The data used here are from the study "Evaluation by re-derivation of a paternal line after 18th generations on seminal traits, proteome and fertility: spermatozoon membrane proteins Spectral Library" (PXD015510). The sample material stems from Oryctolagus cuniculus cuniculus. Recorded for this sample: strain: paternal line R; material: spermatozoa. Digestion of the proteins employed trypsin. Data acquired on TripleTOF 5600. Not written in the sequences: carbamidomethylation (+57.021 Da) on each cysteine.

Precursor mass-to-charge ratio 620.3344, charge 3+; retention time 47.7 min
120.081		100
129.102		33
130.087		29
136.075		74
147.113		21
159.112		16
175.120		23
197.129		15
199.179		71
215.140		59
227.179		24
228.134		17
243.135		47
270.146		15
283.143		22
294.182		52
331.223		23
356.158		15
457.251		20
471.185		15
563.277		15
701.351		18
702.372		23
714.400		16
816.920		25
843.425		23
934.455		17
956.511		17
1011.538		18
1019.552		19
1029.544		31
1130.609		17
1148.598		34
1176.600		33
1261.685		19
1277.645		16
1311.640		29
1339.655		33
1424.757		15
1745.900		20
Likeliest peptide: ILELLTDRDVSFYFK (prob. 0.90)
Mods: none
Chemical formula: C88H135N19O25
Calculated mass: 1857.9877 Da
Mass error: -3.4 ppm
Explained intensity: 41%
Protein match: Maestro heat like repeat family member 2B (MROH2B, G1U8H3)
Protein's organism: Oryctolagus cuniculus
Neutral mass: 1857.981 Da
Order taken from the database: E3-F12
Peak identities: y1 = 147.113; y2 = 294.182; y3 = 457.251; y13^2 = 816.920; y14 = 1745.900; b2 = 227.179; y1-H2O = 129.102; y1-NH3 = 130.087; a2 = 199.179; Imm-F = 120.081; Imm-Y = 136.075